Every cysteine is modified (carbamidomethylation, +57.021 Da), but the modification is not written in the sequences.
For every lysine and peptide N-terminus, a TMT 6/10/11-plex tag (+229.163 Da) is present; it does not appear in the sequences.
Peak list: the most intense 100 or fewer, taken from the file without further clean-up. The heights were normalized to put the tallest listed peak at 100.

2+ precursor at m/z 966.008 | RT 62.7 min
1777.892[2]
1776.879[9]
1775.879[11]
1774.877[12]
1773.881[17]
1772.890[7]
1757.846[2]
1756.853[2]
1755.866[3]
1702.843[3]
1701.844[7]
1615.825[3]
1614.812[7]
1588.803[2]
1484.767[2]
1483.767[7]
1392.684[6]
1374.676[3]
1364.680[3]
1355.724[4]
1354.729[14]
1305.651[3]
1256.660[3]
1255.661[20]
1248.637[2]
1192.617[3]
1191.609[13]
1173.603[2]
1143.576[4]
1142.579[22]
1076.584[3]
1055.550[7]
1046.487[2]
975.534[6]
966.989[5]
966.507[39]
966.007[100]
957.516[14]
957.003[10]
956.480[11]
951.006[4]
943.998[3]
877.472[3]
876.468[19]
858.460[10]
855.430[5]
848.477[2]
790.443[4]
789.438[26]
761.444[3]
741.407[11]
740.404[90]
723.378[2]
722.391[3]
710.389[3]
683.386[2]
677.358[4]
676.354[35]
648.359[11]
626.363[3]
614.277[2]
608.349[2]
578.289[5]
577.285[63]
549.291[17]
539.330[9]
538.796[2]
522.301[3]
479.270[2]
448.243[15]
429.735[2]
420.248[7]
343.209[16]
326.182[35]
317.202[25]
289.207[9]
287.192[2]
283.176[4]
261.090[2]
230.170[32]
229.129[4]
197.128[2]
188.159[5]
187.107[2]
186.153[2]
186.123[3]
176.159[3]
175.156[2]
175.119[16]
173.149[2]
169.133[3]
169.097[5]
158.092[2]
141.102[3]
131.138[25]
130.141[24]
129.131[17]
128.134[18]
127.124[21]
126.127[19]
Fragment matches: 126.127 is reporter, 127.124 is reporter, 128.134 is reporter, 129.131 is reporter, 130.141 is reporter, 131.138 is reporter, 141.102 is PA-CO internal, 158.092 is y1-NH3, 169.097 is PA internal, 169.133 is PV-CO internal, 175.119 is y1, 187.107 is SV internal, 197.128 is PV internal, 229.129 is y2-NH3, 230.170 is cleaved tag, 261.090 is ME internal, 289.207 is a1, 317.202 is b1, 326.182 is y3-NH3, 343.209 is y3, 420.248 is a2, 448.243 is b2, 522.301 is y5-NH3, 539.330 is y5, 549.291 is a3, 577.285 is b3, 578.289 is b3 M+1, 608.349 is y6-H2O, 626.363 is y6, 648.359 is a4, 676.354 is b4, 677.358 is b4 M+1, 683.386 is y7, 722.391 is y8-H2O, 723.378 is y8-NH3, 740.404 is y8, 741.407 is y8 M+1, 761.444 is a5, 789.438 is b5, 790.443 is b5 M+1, 848.477 is a6, 855.430 is y9, 858.460 is b6-H2O, 876.468 is b6, 877.472 is b6 M+1, 956.480 is y10, 957.003 is parent-H2O 2+, 966.007 is parent 2+, 966.507 is parent 2+ M+1, 975.534 is b7, 1055.550 is y11, 1076.584 is b8, 1142.579 is y12, 1143.576 is y12 M+1, 1173.603 is b9-H2O, 1191.609 is b9, 1192.617 is b9 M+1, 1248.637 is b10, 1255.661 is y13, 1256.660 is y13 M+1, 1305.651 is b11, 1354.729 is y14, 1355.724 is y14 M+1, 1374.676 is b12-H2O, 1392.684 is b12, 1483.767 is y15, 1484.767 is y15 M+1, 1588.803 is b14, 1614.812 is y16, 1615.825 is y16 M+1
Shortlist: {"SMEVLSVTDGGSPVPAR": 0.99}
Modified residues: only the fixed ones
Chemical formula: C79[13C]4H140N21[15N]O28S
Share of listed intensity explained: 87%
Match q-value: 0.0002
Residues whose order the peaks leave open: P13-V14, P15-A16

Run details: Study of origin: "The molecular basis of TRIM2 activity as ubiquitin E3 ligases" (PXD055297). Species listed for the study: Homo sapiens and Mus musculus. Protein digestion was performed with trypsin. The technique used to fragment the peptides was HCD.